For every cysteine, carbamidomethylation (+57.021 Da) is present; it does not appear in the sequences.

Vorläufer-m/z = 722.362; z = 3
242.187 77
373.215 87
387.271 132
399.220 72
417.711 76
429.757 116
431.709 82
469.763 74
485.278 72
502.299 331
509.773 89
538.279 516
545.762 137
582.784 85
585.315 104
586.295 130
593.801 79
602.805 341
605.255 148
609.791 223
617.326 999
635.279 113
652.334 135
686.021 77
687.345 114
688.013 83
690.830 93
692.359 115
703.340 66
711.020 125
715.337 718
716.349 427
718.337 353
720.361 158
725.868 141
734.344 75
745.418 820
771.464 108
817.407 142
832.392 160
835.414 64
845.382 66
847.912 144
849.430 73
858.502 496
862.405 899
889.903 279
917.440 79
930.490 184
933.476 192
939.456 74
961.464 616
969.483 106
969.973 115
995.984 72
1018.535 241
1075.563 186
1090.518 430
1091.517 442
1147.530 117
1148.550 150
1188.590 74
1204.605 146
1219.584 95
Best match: NISRDEFVEGCLKDDVLR (prob. 0.75)
Observed mass: 2164.064 Da
Ions assigned: 387.27 y3 | 502.30 y4 | 617.33 y5 | 745.42 y6 | 373.22 y6^2+ | 858.50 y7 | 429.76 y7^2+ | 1018.54 y8 | 509.77 y8^2+ | 1075.56 y9 | 538.28 y9^2+ | 1204.61 y10 | 602.81 y10^2+ | 652.33 y11^2+ | 725.87 y12^2+ | 847.91 y14^2+ | 969.48 y16^2+ | 586.30 b5 | 715.34 b6 | 862.41 b7 | 431.71 b7^2+ | 961.46 b8 | 1090.52 b9 | 545.76 b9^2+ | 1147.53 b10 | 832.39 b14^2+ | 889.90 b15^2+ | 995.98 b17^2+ | 485.28 y4-17 | 593.80 y10-18^2+ | 917.44 y15-17^2+ | 845.38 b7-17 | 687.35 a6 | 933.48 a8 | 716.35 precursor-18^3+ | 242.19 int. LK | 1091.52 b9 M+1

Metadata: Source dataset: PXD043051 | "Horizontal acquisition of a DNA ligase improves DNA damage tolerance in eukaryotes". The sample was sourced from Adineta vaga. Conditions of this sample: material: whole animal soluble protein extract. Digestion protease: trypsin. Spectra were acquired on timsTOF Pro.